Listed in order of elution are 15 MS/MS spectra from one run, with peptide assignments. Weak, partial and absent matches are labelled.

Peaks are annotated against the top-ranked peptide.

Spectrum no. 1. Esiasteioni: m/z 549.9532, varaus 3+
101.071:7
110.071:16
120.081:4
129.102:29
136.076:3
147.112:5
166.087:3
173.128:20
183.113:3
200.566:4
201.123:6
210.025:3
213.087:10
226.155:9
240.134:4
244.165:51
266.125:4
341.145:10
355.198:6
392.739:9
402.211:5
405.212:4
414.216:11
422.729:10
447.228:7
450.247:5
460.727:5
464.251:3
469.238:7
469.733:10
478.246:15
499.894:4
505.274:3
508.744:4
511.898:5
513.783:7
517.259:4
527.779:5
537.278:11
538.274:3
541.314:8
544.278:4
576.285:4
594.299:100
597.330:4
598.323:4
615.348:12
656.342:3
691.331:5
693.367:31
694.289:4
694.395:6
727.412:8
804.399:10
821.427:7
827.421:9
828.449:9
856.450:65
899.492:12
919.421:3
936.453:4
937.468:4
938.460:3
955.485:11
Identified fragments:
* 166.087 = y1+ +F
* 450.247 = y3+ +QR
* 537.278 = y4+ +S
* 594.299 = y5+ +G
* 693.367 = y6+ +V
* 821.427 = y7+ +Q
* 936.453 = y8+ +D
* 517.259 = y9++ +P
* 129.102 = b2++ +KK
* 615.348 = b5+ +QET
* 827.421 = b7+ +PD
* 414.216 = b7++
* 955.485 = b8+ +Q
* 478.246 = b8++
* 527.779 = b9++ +V
* 576.285 = y5-H2O+
* 804.399 = y7-NH3+
* 402.211 = y7-H2O++
* 919.421 = y8-NH3+
* 508.744 = y9-NH3++
* 597.330 = b5-H2O+
* 598.323 = b5-NH3+
* 694.395 = b6-H2O+
* 405.212 = b7-H2O++
* 937.468 = b8-H2O+
* 938.460 = b8-NH3+
* 469.238 = b8-H2O++
* 469.733 = b8-NH3++
* 544.278 = p-NH3+++
* 213.087 = internal PD
* 341.145 = internal PDQ
* 101.071 = imm. Q
* 120.081 = imm. F
Peptide call: KKQETPDQVGSQRF [99%]
Precursor mass error: +0.1 ppm; Cleavages seen: 9 of 13; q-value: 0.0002; Source protein: Protein kinase C epsilon type (PRKCE, Q02156)

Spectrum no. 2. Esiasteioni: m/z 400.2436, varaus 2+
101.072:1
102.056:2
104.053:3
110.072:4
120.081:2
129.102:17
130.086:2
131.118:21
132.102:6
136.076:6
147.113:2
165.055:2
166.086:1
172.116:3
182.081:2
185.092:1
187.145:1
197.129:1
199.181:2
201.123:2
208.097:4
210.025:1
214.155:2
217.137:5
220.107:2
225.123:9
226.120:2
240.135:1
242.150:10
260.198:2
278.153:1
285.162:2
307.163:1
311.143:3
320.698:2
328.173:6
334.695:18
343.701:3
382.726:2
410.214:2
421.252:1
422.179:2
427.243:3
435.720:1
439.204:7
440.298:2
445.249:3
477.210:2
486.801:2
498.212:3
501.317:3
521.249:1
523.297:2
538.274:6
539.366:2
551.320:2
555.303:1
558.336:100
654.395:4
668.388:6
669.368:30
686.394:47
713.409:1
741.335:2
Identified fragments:
* 132.102 = y1+ +L
* 501.317 = y4+ +NRV
* 558.336 = y5+ +G
* 686.394 = y6+ +Q
* 343.701 = y6++
* 242.150 = b2+ +IQ
* 285.162 = b5++ +GNR
* 668.388 = b6+ +V
* 334.695 = b6++
* 669.368 = y6-NH3+
* 225.123 = b2-NH3+
* 214.155 = a2+
* 328.173 = internal GNR
* 427.243 = internal GNRV
* 101.072 = imm. Q
Peptide call: IQGNRVL [90%]; else LQGVRNI [5%]
Precursor mass error: +1.8 ppm; Cleavages seen: 5 of 6; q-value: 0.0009; Source protein: ATP-dependent 6-phosphofructokinase, muscle type (PFKM, P08237)

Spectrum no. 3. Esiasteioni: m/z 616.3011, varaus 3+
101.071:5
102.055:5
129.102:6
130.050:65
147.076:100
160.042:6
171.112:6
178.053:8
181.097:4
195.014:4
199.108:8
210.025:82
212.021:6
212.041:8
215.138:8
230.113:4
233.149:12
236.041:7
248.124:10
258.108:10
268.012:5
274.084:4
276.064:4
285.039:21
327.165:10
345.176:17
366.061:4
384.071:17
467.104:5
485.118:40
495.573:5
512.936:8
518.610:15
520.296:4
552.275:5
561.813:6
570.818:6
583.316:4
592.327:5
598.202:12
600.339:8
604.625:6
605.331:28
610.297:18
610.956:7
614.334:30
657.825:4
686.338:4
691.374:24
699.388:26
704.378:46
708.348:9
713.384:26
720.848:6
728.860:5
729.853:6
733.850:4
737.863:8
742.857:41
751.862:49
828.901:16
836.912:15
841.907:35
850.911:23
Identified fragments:
* 147.076 = y1+ +Q
* 248.124 = y2+ +T
* 345.176 = y3+ +P
* 276.064 = b2+ +C(cam)D
* 657.825 = b10++
* 708.348 = b11++ +T
* 751.862 = b12++ +S
* 850.911 = b14++ +PT
* 130.050 = y1-NH3+
* 230.113 = y2-H2O+
* 327.165 = y3-H2O+
* 742.857 = b12-H2O++
* 841.907 = b14-H2O++
* 610.297 = p-H2O+++
* 101.071 = imm. Q
* 102.055 = imm. E
Peptide call: C(cam)DPRKREQMLTSPTQ [90%]
Precursor mass error: -0.6 ppm; Cleavages seen: 6 of 14; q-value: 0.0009; Source protein: Acylglycerol kinase, mitochondrial (AGK, Q53H12)

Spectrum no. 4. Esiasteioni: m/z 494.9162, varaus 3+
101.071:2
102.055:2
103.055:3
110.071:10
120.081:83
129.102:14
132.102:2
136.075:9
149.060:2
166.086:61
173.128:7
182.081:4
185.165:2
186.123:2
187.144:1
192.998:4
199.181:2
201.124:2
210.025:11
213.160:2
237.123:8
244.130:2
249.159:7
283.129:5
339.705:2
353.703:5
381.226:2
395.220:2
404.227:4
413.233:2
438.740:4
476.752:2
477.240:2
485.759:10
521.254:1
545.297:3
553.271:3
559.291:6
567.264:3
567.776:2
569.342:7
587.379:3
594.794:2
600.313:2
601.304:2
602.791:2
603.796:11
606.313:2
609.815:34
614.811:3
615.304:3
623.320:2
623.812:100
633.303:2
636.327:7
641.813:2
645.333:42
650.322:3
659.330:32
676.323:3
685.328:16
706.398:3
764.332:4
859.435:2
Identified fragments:
* 166.086 = y1+ +F
* 237.123 = y2+ +A
* 553.271 = y10++
* 603.796 = y11++ +T
* 685.328 = y12++ +Y
* 438.740 = b7++
* 559.291 = b10++ +PSG
* 623.812 = b11++ +E
* 659.330 = b12++ +A
* 594.794 = y11-H2O++
* 676.323 = y12-H2O++
* 645.333 = b5-H2O+
* 859.435 = b7-NH3+
* 614.811 = b11-H2O++
* 615.304 = b11-NH3++
* 650.322 = b12-H2O++
* 249.159 = a2+
* 102.055 = imm. E
* 120.081 = imm. F
* 136.075 = imm. Y
Peptide call: IYTREGRPSGEAF [99%]
Precursor mass error: +0.3 ppm; Cleavages seen: 7 of 12; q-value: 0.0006

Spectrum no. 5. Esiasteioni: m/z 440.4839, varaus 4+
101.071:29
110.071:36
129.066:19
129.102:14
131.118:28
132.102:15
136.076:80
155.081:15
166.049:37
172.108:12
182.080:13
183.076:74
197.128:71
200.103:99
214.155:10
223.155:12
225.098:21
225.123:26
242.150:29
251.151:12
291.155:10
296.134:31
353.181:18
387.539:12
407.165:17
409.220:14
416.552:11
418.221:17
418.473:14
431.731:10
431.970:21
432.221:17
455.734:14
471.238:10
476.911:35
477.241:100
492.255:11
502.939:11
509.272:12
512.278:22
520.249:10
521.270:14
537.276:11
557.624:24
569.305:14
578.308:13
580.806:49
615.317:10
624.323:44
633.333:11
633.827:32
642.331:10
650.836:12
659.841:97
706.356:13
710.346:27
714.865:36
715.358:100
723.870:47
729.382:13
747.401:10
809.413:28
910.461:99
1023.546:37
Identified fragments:
* 182.080 = y1+ +Y
* 291.155 = y4++ +RKD
* 710.346 = y5+ +E
* 809.413 = y6+ +V
* 910.461 = y7+ +T
* 455.734 = y7++
* 1023.546 = y8+ +I
* 580.806 = y9++ +H
* 387.539 = y9+++
* 624.323 = y10++ +S
* 416.552 = y10+++
* 659.841 = y11++ +A
* 723.870 = y12++ +Q
* 200.103 = b2+ +AQ
* 512.278 = b5+ +IQA
* 615.317 = y10-H2O++
* 650.836 = y11-H2O++
* 714.865 = y12-H2O++
* 715.358 = y12-NH3++
* 183.076 = b2-NH3+
* 172.108 = a2+
* 214.155 = internal QI-CO
* 223.155 = internal HI-CO
* 225.098 = internal SH
* 242.150 = internal QI
* 251.151 = internal HI
* 296.134 = internal ASH
* 409.220 = internal ASHI
* 101.071 = imm. Q
* 110.071 = imm. H
* 136.076 = imm. Y
Peptide call: AQIQASHITVERKDY [99%]
Precursor mass error: +0.3 ppm; Cleavages seen: 11 of 14; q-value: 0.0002; Source protein: Neurofilament medium polypeptide (NEFM, P07197)

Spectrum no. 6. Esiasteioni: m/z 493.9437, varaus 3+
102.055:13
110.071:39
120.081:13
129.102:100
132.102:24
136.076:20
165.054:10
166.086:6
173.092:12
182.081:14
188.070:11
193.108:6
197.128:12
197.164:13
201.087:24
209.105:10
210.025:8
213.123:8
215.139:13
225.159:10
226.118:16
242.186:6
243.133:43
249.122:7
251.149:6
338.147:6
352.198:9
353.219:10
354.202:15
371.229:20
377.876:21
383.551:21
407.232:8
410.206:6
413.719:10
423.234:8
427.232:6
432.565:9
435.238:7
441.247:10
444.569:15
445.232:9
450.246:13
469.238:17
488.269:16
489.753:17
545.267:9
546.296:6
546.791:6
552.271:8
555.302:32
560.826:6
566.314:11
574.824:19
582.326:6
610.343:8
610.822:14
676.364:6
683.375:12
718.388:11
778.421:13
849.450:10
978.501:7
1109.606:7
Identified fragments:
* 132.102 = y1+ +L
* 469.238 = y4+ +HAE
* 582.326 = y5+ +I
* 683.375 = y6+ +T
* 1109.606 = y10+
* 555.302 = y10++
* 676.364 = y12++ +LE
* 242.186 = b2+ +KL
* 371.229 = b3+ +E
* 574.824 = b10++
* 610.343 = b11++ +A
* 243.133 = y2-H2O+
* 226.118 = y4-H2O++
* 546.296 = y10-H2O++
* 546.791 = y10-NH3++
* 610.822 = y11-H2O++
* 225.159 = b2-NH3+
* 353.219 = b3-H2O+
* 354.202 = b3-NH3+
* 566.314 = b10-NH3++
* 488.269 = p-NH3+++
* 338.147 = internal HAE
* 352.198 = internal TIH
* 423.234 = internal TIHA
* 427.232 = internal PSNK
* 102.055 = imm. E
* 110.071 = imm. H
Peptide call: KLEPSNKTIHAEL [99%]
Precursor mass error: -0.0 ppm; Cleavages seen: 9 of 12; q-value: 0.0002; Source protein: Peptidyl-prolyl cis-trans isomerase FKBP8 (FKBP8, Q14318)

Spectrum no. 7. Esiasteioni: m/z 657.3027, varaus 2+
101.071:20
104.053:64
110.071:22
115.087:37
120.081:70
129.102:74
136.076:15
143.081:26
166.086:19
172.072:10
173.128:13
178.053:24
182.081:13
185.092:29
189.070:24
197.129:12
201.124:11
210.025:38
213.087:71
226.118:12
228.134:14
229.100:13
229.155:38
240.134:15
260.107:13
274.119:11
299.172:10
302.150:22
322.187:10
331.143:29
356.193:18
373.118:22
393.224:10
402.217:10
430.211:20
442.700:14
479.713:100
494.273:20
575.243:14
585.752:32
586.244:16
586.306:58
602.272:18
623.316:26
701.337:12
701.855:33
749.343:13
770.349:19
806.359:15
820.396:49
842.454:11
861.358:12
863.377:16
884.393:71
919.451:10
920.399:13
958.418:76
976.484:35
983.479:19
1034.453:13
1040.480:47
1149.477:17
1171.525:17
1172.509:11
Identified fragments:
* 166.086 = y1+ +F
* 322.187 = y2+ +R
* 393.224 = y3+ +A
* 494.273 = y4+ +T
* 623.316 = y5+ +E
* 770.349 = y6+ +M(ox)
* 884.393 = y7+ +N
* 442.700 = y7++
* 1040.480 = y9+ +GV
* 1171.525 = y10+ +M
* 143.081 = b2+ +AA
* 274.119 = b3+ +M
* 331.143 = b4+ +G
* 430.211 = b5+ +V
* 820.396 = y7-CH4SO+
* 976.484 = y9-CH4SO+
* 115.087 = a2+
* 402.217 = a5+
* 260.107 = internal AMG
* 104.053 = imm. M
* 120.081 = imm. F
Peptide call: AAMGVNM(ox)ETARF [99%]
Precursor mass error: +0.3 ppm; Cleavages seen: 10 of 11; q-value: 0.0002

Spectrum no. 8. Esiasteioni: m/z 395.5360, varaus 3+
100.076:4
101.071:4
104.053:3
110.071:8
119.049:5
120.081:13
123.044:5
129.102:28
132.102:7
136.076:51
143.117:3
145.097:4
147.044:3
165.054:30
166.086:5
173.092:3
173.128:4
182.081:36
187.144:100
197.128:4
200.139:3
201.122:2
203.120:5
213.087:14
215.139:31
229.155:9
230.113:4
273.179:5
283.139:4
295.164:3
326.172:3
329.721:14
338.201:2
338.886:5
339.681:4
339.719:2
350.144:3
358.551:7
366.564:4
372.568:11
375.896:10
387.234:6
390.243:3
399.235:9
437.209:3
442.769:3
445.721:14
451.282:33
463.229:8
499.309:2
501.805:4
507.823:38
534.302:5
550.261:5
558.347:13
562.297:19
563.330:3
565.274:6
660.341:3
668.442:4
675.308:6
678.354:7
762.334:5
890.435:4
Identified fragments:
* 182.081 = y1+ +Y
* 295.164 = y2+ +L
* 565.274 = b5+
* 283.139 = b5++
* 678.354 = b6+ +L
* 339.681 = b6++
* 890.435 = b8+ +PD
* 445.721 = b8++
* 660.341 = b6-H2O+
* 437.209 = b8-NH3++
* 326.172 = internal LPD
* 350.144 = internal PDH
* 463.229 = internal PDHL
* 675.308 = internal PDHLPD
* 110.071 = imm. H
* 136.076 = imm. Y
Peptide call: KSPDHLPDLY [90%]
Precursor mass error: -1.0 ppm; Cleavages seen: 4 of 9; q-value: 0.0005; Source protein: Protein piccolo (PCLO, Q9Y6V0)

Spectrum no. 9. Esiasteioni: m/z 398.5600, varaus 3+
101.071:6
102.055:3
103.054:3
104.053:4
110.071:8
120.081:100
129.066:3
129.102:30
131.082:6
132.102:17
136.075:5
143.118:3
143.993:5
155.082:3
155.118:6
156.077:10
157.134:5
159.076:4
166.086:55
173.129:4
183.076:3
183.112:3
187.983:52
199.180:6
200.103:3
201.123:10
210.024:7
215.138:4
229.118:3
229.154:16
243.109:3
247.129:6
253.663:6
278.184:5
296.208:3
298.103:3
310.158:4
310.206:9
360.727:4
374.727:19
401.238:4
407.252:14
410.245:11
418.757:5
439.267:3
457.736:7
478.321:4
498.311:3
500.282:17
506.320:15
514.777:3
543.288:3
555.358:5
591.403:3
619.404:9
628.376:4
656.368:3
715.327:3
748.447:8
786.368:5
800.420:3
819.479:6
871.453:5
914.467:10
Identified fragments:
* 132.102 = y1+ +L
* 247.129 = y2+ +D
* 407.252 = b3+ +RIH
* 506.320 = b4+ +V
* 253.663 = b4++
* 619.404 = b5+ +L
* 310.206 = b5++
* 748.447 = b6+ +E
* 374.727 = b6++
* 819.479 = b7+ +A
* 410.245 = b7++
* 229.118 = y2-H2O+
* 401.238 = b7-H2O++
* 101.071 = imm. Q
* 102.055 = imm. E
* 110.071 = imm. H
Peptide call: RIHVLEAQDL [99%]
Precursor mass error: +1.5 ppm; Cleavages seen: 7 of 9; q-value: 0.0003; Source protein: Extended synaptotagmin-1 (ESYT1, Q9BSJ8)

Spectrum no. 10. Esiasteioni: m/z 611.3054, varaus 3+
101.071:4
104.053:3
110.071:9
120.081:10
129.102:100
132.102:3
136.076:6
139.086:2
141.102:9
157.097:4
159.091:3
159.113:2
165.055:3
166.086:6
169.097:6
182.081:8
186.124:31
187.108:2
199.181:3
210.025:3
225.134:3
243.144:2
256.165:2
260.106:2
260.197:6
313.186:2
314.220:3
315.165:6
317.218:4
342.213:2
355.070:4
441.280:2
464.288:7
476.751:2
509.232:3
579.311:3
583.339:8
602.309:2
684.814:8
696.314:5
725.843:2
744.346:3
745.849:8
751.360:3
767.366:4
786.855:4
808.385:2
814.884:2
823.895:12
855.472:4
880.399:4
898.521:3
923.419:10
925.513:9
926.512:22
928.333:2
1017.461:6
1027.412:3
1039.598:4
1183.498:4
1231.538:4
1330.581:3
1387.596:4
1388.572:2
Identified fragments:
* 132.102 = y1+ +L
* 260.197 = y2+ +K
* 317.218 = y3+ +G
* 159.113 = y3++
* 464.288 = y4+ +F
* 579.311 = y5+ +D
* 751.360 = y7+ +GD
* 880.399 = y8+ +E
* 1017.461 = y9+ +H
* 509.232 = y9++
* 696.314 = y12++ +C(cam)TL
* 745.849 = y13++ +V
* 823.895 = y15++ +GV
* 186.124 = b2+ +GK
* 243.144 = b3+ +G
* 342.213 = b4+ +V
* 441.280 = b5+ +V
* 476.751 = b9++
* 684.814 = b13++
* 786.855 = b15++ +FG
* 814.884 = y15-H2O++
* 169.097 = b2-NH3+
* 225.134 = b3-H2O+
* 314.220 = a4+
* 256.165 = internal GVV
* 110.071 = imm. H
* 120.081 = imm. F
Peptide call: GKGVVC(cam)TLHEGDDFGKL [99%]
Precursor mass error: +0.5 ppm; Cleavages seen: 12 of 16; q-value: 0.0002; Source protein: Rap guanine nucleotide exchange factor 4 (RAPGEF4, Q8WZA2)

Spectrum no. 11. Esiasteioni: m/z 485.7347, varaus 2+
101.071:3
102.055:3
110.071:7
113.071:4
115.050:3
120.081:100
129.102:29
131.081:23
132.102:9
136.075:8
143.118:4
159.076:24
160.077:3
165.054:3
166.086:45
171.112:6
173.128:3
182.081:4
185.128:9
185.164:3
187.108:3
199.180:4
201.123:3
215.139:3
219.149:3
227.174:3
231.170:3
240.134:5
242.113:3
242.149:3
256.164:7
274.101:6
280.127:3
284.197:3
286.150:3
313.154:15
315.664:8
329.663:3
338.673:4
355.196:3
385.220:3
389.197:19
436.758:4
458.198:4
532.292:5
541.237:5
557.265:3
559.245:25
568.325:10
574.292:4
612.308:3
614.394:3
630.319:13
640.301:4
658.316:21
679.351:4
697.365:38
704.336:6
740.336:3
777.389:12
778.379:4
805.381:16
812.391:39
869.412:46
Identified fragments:
* 166.086 = y1+ +F
* 313.154 = y2+ +F
* 568.325 = y4+ +RV
* 697.365 = y5+ +E
* 812.391 = y6+ +D
* 869.412 = y7+ +G
* 159.076 = b2+ +TG
* 274.101 = b3+ +D
* 559.245 = b5+ +ER
* 280.127 = b5++
* 658.316 = b6+ +V
* 329.663 = b6++
* 805.381 = b7+ +F
* 679.351 = y5-H2O+
* 541.237 = b5-H2O+
* 640.301 = b6-H2O+
* 131.081 = a2+
* 630.319 = a6+
* 777.389 = a7+
* 286.150 = internal ER
* 385.220 = internal ERV
* 458.198 = internal GDER
* 102.055 = imm. E
* 120.081 = imm. F
Peptide call: TGDERVFF [99%]
Precursor mass error: -0.8 ppm; Cleavages seen: 7 of 7; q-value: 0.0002; Source protein: Transcription elongation regulator 1 (TCERG1, O14776)

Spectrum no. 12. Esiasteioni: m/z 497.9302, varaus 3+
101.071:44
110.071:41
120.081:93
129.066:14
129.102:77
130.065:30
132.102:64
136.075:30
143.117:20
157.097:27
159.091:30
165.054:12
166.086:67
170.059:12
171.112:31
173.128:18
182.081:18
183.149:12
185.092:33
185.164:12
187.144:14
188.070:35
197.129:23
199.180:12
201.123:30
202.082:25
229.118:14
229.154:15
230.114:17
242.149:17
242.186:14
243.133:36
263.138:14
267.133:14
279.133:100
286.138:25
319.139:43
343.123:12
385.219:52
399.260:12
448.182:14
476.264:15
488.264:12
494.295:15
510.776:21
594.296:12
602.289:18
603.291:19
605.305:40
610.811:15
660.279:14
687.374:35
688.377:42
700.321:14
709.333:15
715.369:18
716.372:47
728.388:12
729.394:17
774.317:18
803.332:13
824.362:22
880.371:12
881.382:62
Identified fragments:
* 132.102 = y1+ +L
* 185.092 = b2+ +SP
* 286.138 = b3+ +T
* 242.149 = y2-H2O+
* 243.133 = y2-NH3+
* 157.097 = a2+
* 101.071 = imm. Q
* 110.071 = imm. H
Peptide call: SPTVVHPGDLQTQL [60%]

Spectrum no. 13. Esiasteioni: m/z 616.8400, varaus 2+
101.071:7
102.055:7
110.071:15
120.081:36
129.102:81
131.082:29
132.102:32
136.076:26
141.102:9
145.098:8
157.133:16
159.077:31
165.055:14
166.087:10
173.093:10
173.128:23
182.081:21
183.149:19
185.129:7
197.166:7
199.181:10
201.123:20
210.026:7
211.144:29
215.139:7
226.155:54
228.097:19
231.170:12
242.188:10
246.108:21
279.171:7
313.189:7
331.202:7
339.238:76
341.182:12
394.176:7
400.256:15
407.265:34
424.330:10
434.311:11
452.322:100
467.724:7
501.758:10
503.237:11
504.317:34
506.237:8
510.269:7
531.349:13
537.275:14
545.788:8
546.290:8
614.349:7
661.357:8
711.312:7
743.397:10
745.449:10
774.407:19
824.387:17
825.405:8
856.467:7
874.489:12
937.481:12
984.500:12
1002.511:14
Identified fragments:
* 132.102 = y1+ +L
* 231.170 = y2+ +V
* 531.349 = y5+ +KTA
* 745.449 = y7+ +DV
* 874.489 = y8+ +E
* 159.077 = b2+ +SA
* 246.108 = b3+ +S
* 1002.511 = b10+
* 501.758 = b10++
* 856.467 = y8-H2O+
* 228.097 = b3-H2O+
* 341.182 = b4-H2O+
* 984.500 = b10-H2O+
* 131.082 = a2+
* 400.256 = internal VKTA
* 102.055 = imm. E
Peptide call: SASLEDVKTAVL [99%]
Precursor mass error: -0.4 ppm; Cleavages seen: 7 of 11; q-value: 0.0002; Source protein: Tuberin (TSC2, P49815)

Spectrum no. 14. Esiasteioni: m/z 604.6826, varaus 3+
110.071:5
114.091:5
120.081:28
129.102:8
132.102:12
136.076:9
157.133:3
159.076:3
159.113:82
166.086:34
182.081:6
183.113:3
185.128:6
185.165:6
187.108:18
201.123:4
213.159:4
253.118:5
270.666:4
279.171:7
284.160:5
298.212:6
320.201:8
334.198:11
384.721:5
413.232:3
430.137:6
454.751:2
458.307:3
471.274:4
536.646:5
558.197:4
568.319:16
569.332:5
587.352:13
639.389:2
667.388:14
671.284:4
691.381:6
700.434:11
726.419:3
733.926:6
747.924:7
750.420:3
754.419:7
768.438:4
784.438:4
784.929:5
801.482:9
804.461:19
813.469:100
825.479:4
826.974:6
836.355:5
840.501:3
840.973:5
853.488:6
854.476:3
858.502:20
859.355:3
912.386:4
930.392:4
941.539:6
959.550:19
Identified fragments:
* 132.102 = y1+ +L
* 458.307 = y4+ +RGI
* 587.352 = y5+ +E
* 700.434 = y6+ +L
* 801.482 = y7+ +T
* 858.502 = y8+ +G
* 959.550 = y9+ +T
* 813.469 = y16++
* 187.108 = b2+ +SV
* 284.160 = b3+ +P
* 754.419 = b8+
* 853.488 = b9+ +V
* 840.973 = b17++
* 114.091 = y1-H2O+
* 941.539 = y9-H2O+
* 471.274 = y9-H2O++
* 804.461 = y16-H2O++
* 159.113 = a2+
* 159.076 = internal GT
* 183.113 = internal TV-H2O
* 201.123 = internal TV
* 568.319 = internal PGRGTV
Peptide call: SVPGRGTVVTGTLERGIL [99%]
Precursor mass error: -0.3 ppm; Cleavages seen: 10 of 17; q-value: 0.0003; Source protein: Elongation factor Tu, mitochondrial (TUFM, P49411)

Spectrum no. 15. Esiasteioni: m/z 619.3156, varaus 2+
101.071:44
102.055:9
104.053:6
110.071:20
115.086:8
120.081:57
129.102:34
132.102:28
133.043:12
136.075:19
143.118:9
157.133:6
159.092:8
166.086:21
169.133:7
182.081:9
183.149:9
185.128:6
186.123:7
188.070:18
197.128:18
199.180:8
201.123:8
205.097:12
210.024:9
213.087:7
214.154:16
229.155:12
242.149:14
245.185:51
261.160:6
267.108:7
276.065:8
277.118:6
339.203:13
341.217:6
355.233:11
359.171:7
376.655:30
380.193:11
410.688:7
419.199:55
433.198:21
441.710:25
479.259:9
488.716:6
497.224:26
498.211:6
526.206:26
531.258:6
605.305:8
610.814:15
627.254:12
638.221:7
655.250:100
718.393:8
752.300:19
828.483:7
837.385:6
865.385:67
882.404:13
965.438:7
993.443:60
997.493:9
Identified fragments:
* 132.102 = y1+ +L
* 245.185 = y2+ +L
* 276.065 = b2+ +C(cam)D
* 526.206 = b4+ +IH
* 655.250 = b5+ +E
* 752.300 = b6+ +P
* 376.655 = b6++
* 865.385 = b7+ +L
* 433.198 = b7++
* 993.443 = b8+ +Q
* 497.224 = b8++
* 355.233 = y3-H2O+
* 488.716 = b8-NH3++
* 133.043 = a1+
* 498.211 = a4+
* 627.254 = a5+
* 837.385 = a7+
* 214.154 = internal LQ-CO
* 242.149 = internal LQ
* 267.108 = internal HE
* 339.203 = internal PLQ
* 380.193 = internal IHE
* 101.071 = imm. Q
* 102.055 = imm. E
* 110.071 = imm. H
Peptide call: C(cam)DIHEPLQLL [99%]
Precursor mass error: -0.5 ppm; Cleavages seen: 7 of 9; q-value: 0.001; Source protein: Lysocardiolipin acyltransferase 1 (LCLAT1, Q6UWP7)

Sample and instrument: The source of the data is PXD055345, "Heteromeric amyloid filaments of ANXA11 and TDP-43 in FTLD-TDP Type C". This sample is of Homo sapiens origin. Sample details: material: prefrontal cortex, sarkosyl-insoluble filament extract; clinical group: FTLD-TDP type C; extract: sarkosyl-insoluble, chymotrypsin digest; fraction: 2. Proteolytic enzyme: chymotrypsin. The instrument was Q Exactive Plus, and the fragmentation method was HCD.